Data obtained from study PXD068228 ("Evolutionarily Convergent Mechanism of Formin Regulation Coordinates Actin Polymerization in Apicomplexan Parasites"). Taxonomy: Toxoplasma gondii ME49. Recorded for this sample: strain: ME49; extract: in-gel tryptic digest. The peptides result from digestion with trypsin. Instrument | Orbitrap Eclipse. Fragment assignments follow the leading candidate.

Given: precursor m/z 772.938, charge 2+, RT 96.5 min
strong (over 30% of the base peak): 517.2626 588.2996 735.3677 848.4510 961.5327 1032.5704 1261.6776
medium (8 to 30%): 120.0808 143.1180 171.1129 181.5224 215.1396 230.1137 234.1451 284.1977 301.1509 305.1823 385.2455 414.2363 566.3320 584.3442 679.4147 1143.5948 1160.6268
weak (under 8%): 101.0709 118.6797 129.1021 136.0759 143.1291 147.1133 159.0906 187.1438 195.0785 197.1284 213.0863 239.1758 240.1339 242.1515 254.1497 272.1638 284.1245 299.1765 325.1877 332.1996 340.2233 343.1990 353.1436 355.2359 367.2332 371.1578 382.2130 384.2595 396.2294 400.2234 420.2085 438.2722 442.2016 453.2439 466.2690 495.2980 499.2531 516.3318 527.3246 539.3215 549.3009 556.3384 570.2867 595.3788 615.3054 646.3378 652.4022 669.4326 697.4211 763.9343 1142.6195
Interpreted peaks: 147.11: y1 +K; 234.15: y2 +S; 305.18: y3 +A; 420.21: y4 +D; 517.26: y5 +P; 588.30: y6 +A; 735.37: y7 +F; 848.45: y8 +L; 961.53: y9 +L; 1032.57: y10 +A; 1160.63: y11 +Q; 1261.68: y12 +T; 171.11: b2 +GL; 284.20: b3 +L; 385.25: b4 +T; 584.34: b6 +QA; 697.42: b7 +L; 129.10: y1-18; 499.25: y5-18; 570.29: y6-18; 1142.62: y11-18; 1143.59: y11-17; 367.23: b4-18; 495.30: b5-18; 566.33: b6-18; 679.41: b7-18; 143.12: a2; 669.43: a7; 763.93: precursor-18(2+); 187.14: internal-LT-28; 197.13: internal-LT-18; 213.09: internal-PD; 215.14: internal-LT; 230.11: internal-TQ; 284.12: internal-APD; 301.15: internal-TQA; 325.19: internal-LTQ-18; 332.20: internal-LFA; 343.20: internal-LTQ; 371.16: internal-PDAS; 414.24: internal-LTQA; 101.07: Imm-Q; 120.08: Imm-F
Best hit: GLLTQALLFAPDASK - confident, 99%
PTMs: none | Chemical formula: C71H117N17O21 | Monoisotopic mass: 1543.8610 Da | Cleavages seen: 13 of 14 | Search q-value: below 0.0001 | Neutral mass: 1543.861 Da